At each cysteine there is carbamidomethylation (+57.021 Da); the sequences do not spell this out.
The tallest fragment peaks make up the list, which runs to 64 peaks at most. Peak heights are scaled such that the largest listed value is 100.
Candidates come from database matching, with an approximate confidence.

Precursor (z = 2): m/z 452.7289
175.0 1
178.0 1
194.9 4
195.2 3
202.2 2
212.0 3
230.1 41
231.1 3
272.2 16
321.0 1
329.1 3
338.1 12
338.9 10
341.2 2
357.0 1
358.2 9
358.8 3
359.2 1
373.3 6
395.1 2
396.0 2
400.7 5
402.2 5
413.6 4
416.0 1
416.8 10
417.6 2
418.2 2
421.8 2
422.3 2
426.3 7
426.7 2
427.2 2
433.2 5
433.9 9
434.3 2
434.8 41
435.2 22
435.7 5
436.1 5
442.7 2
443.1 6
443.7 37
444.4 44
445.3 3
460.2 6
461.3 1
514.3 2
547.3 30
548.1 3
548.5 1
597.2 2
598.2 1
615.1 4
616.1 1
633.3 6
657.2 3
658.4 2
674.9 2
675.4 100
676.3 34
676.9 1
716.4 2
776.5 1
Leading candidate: TQQSSTPR
Confidence: 0.99
Modified residues: none
Formula: C35H61N13O15
Error: +2.5 ppm
Residues whose order the peaks leave open: P7-R8
Peak assignments: 212.0 is b2-18, 230.1 is b2, 272.2 is y2, 338.1 is y6^2, 358.2 is b3, 373.3 is y3, 402.2 is y7^2, 443.7 is parent-18^2, 460.2 is y4, 461.3 is y4 iso1, 514.3 is b5-18, 547.3 is y5, 548.1 is y5 iso1, 633.3 is b6, 675.4 is y6, 676.3 is y6 iso1

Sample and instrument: The specimen is from Arabidopsis thaliana. Sample details: strain: Col-0; material: seedlings; time: 12 days growth; extract: Strep-Tactin affinity purification of TST-AGO1 complexes. The sample was digested using trypsin. Spectra were acquired by CID fragmentation; the instrument was Orbitrap Fusion. Fragment m/z values are accurate only to about 0.5.